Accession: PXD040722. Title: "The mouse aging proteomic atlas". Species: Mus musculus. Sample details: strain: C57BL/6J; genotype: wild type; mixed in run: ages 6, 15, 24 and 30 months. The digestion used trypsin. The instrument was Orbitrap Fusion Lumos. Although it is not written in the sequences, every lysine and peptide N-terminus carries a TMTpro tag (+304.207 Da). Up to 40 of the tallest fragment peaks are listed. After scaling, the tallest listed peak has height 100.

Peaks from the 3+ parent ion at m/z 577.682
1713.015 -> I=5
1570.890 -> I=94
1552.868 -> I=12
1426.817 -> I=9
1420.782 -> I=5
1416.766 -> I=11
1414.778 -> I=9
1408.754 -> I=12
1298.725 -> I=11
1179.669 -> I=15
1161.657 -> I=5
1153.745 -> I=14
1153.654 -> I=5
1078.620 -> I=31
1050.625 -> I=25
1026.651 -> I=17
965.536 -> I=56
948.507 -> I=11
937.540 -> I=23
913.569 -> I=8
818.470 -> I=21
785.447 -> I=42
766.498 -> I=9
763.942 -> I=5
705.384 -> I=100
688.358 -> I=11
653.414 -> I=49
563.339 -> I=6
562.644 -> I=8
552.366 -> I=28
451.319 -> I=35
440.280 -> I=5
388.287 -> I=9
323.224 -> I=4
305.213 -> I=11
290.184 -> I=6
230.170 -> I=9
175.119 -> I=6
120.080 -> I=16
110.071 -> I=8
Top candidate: REDLFITTK, probability 50%; REDIFLTTK, probability 50%
Leucine and isoleucine cannot be told apart here.
Measured neutral mass: 1730.024 Da
Fragment annotation (top candidate):
120.080 imm(F)
305.213 intact tag
451.319 y1
552.366 y2
653.414 y3
688.358 b3-NH3
705.384 b3
766.498 y4
818.470 b4
913.569 y5
937.540 a5
948.507 b5-NH3
965.536 b5
1026.651 y6
1050.625 a6
1078.620 b6
1161.657 b7-H2O
1179.669 b7